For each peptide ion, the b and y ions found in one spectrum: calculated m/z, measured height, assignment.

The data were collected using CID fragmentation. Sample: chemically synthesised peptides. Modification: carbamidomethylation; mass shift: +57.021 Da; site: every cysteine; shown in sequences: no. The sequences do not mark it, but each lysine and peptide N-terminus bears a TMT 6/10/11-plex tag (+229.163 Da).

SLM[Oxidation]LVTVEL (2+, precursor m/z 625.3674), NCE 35
261.145 : 10.00 = y2, 360.213 : 2.00 = y3, 461.261 : 10.00 = y4, 560.329 : 100.00 = y5, 577.322 : 3.00 = b3
690.406 : 2.00 = b4, 789.474 : 27.00 = b5, 890.522 : 9.00 = b6, 989.590 : 37.01 = b7

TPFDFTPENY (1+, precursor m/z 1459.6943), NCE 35
522.219 : 8.00 = y4, 575.339 : 5.00 = b3, 623.267 : 2.00 = y5, 690.366 : 100.00 = b4, 837.434 : 37.01 = b5
938.482 : 96.00 = b6, 1035.535 : 1.00 = b7, 1129.484 : 30.00 = y9, 1164.578 : 24.00 = b8, 1278.620 : 34.01 = b9

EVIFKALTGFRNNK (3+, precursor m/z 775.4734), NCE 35
359.213 : 24.13 = b1, 376.276 : 58.64 = y1, 458.281 : 20.69 = b2, 482.780 : 6.90 = y6^2, 490.319 : 17.24 = y2
533.304 : 6.90 = y7^2, 538.349 : 10.35 = b5^2, 571.365 : 20.69 = b3, 573.868 : 13.79 = b6^2, 589.846 : 13.79 = y8^2
604.362 : 20.69 = y3, 625.364 : 17.24 = y9^2, 630.410 : 17.24 = b7^2, 680.934 : 17.24 = b8^2, 709.445 : 20.69 = b9^2
718.434 : 37.94 = b4, 760.463 : 100.00 = y4, 782.979 : 6.90 = b10^2, 803.993 : 20.69 = y10^2, 861.029 : 17.24 = b11^2
877.528 : 37.94 = y11^2, 907.531 : 13.79 = y5, 918.051 : 24.13 = b12^2, 934.070 : 34.47 = y12^2, 964.553 : 13.79 = y6
975.072 : 31.03 = b13^2, 983.604 : 44.82 = y13^2, 1065.600 : 10.35 = y7, 1075.692 : 68.95 = b5, 1146.729 : 6.90 = b6
1178.684 : 3.45 = y8, 1249.721 : 3.45 = y9, 1259.813 : 3.45 = b7